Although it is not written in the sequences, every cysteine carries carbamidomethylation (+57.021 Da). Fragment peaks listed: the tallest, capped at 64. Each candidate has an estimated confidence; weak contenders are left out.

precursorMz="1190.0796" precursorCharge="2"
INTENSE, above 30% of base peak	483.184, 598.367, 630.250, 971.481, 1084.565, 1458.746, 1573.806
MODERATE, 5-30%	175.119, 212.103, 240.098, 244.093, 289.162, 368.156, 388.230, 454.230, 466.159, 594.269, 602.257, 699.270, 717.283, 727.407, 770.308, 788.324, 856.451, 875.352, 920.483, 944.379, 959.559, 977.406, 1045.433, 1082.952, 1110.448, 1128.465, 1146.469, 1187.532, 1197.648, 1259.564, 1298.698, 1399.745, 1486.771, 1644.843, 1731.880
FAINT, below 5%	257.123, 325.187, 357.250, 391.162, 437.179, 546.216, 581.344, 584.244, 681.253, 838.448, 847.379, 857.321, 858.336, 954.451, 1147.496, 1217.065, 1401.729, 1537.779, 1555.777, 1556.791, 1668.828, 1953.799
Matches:
  QQQDFSASSTTILDEEPIVNR as its M+1 isotope | 90%
Mods: none
Molecular formula: C100H160N28O39
Share of listed intensity explained: 73%
Backbone bonds with an ion: 16 of 20
Source protein: U4/U6.U5 tri-snRNP-associated protein 1 (SART1, O43290)
Position in protein: 616-636
Explained peaks: 175.119 = y1+ | 240.098 = b2-NH3+ | 244.093 = int. QD | 257.123 = b2+ | 289.162 = y2+ | 368.156 = b3-NH3+ | 388.230 = y3+ | 391.162 = int. QDF | 483.184 = b4-NH3+ | 581.344 = y5-NH3+ | 598.367 = y5+ | 630.250 = b5-NH3+ | 717.283 = b6-NH3+ | 727.407 = y6+ | 788.324 = b7-NH3+ | 838.448 = y7-H2O+ | 856.451 = y7+ | 875.352 = b8-NH3+ | 954.451 = y8-NH3+ | 971.481 = y8+ | 1084.565 = y9+ | 1197.648 = y10+ | 1298.698 = y11+ | 1399.745 = y12+ | 1486.771 = y13+ | 1556.791 = y14-NH3+ | 1573.806 = y14+ | 1644.843 = y15+ | 1731.880 = y16+

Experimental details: The sample is from Homo sapiens. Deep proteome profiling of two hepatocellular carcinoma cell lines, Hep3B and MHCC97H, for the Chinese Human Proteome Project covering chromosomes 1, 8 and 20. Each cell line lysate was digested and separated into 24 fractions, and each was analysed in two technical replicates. Conditions of this sample: run type: fraction series; strain: Hep3B; material: cells; health: hepatocellular carcinoma; method: Q Exactive, data-dependent LC-MS/MS; fraction: fraction 23. How were the ions fragmented? By HCD.